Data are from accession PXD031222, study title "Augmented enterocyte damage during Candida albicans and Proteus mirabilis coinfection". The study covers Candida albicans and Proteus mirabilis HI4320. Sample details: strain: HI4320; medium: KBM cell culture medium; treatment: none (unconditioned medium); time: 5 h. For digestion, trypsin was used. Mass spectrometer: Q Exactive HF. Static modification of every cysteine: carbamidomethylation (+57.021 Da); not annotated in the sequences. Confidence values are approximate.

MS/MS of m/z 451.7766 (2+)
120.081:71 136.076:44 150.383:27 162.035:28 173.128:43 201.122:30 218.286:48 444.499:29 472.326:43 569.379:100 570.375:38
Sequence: YGIPALLR
Est. probability: 90%
Runners-up: none in contention
Formula: C43H71N11O10
Precursor mass error: +0.1 ppm
Bond coverage: 2 of 7
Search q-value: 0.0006
Source protein: Short-chain dehydrogenase (PMI1819, B4EZQ8)
Protein's organism: Proteus mirabilis
Observed mass: 901.539 Da
Fragment annotation: Y immonium at 136.076; y4 at 472.326; y5 at 569.379